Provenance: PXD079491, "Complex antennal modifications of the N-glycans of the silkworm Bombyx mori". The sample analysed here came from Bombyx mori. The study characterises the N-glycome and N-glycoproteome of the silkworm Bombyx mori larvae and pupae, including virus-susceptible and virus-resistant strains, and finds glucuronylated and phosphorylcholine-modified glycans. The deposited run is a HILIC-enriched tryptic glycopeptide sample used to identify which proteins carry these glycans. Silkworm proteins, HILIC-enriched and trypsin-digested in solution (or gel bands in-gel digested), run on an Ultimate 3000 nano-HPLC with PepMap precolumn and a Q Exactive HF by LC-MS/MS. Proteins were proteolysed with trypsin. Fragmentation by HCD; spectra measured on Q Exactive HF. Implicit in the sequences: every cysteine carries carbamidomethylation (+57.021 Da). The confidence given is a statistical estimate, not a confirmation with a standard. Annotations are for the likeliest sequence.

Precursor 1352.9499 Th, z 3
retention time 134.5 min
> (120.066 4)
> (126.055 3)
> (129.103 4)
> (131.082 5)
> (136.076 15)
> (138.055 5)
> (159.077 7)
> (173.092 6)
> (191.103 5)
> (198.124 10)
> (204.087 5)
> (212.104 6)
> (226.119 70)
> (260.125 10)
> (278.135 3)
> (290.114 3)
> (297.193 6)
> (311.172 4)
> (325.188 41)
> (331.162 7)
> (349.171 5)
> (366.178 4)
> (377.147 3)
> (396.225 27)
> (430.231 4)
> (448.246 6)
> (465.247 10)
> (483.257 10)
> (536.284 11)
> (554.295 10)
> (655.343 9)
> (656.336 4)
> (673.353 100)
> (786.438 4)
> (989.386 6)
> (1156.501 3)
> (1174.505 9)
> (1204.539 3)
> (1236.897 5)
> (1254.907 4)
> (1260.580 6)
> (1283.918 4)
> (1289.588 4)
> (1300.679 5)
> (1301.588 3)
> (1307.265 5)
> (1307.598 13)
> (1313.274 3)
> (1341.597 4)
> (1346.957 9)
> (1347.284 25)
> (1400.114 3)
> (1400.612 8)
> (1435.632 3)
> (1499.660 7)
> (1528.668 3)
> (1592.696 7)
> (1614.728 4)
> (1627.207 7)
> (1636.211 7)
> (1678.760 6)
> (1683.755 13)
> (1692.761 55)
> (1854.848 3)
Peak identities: 120.066 -> y1 | 191.103 -> y2 | 278.135 -> y3 | 349.171 -> y4 | 448.246 -> y5 | 673.353 -> y7 | 786.438 -> y8 | 989.386 -> b9 | 1174.505 -> b11 | 1400.612 -> b13 | 1614.728 -> b15 | 1400.114 -> b25++ | 1435.632 -> b26++ | 1499.660 -> b27++ | 1592.696 -> b29++ | 1636.211 -> b30++ | 1692.761 -> b31++ | 1854.848 -> b34++ | 173.092 -> y2-H2O | 260.125 -> y3-H2O | 331.162 -> y4-H2O | 430.231 -> y5-H2O | 655.343 -> y7-H2O | 656.336 -> y7-NH3 | 290.114 -> b3-H2O | 377.147 -> b4-H2O | 1156.501 -> b11-H2O | 1627.207 -> b30-H2O++ | 1683.755 -> b31-H2O++ | 1346.957 -> parent-H2O+++ | 1347.284 -> parent-NH3+++ | 131.082 -> int(TG-CO) | 159.077 -> int(TG) | 198.124 -> int(PQ-CO) | 226.119 -> int(PQ) | 325.188 -> int(PQV) | 396.225 -> int(PQVA) | 483.257 -> int(PQVAS) | 554.295 -> int(PQVASA) | 136.076 -> immonium Y
Top candidate: GSYSYTNTDGKPETITYFADETGYHAQGESIPQVASAT
Reliability: 90%
Mods: none
Elemental formula: C177H258N44O66
Precursor error: +2.3 ppm
Peptide ends: one end was not made by the enzyme
Residues whose order the peaks leave open: G1-D9, G10-K11, P12-E13, T14-I15, T16-H25, G28-E29, P32-Q33